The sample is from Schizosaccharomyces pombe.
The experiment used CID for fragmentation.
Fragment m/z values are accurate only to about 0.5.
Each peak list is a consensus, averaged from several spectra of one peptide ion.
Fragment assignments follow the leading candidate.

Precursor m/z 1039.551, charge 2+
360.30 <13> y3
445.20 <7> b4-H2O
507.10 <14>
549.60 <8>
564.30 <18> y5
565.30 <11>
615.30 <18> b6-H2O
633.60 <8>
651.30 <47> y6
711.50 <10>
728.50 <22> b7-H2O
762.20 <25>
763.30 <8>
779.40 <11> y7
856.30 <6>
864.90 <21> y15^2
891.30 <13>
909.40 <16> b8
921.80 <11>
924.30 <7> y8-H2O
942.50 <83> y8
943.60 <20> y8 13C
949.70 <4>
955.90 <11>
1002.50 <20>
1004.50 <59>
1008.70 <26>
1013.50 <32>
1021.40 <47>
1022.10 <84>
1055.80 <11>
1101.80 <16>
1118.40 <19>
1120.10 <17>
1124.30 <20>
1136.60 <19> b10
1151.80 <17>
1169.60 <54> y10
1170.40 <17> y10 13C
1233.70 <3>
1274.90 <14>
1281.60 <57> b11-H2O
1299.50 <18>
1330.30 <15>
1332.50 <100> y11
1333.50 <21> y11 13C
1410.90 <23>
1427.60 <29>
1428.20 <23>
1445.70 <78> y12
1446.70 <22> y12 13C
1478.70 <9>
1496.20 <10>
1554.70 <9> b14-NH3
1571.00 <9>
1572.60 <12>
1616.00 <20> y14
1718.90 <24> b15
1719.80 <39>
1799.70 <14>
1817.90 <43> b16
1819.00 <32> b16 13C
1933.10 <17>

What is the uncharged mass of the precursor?
A neutral mass of 2077.087 Da follows from (m/z − 1.00728) × 2.

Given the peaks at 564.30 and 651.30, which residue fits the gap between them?
Observed difference: 87.00. Matching residue: serine (S). Residue mass: 87.03.

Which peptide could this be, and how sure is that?
VYSIGIIYNIYQSGFVNK
Confidence: very strong
Competing matches: none found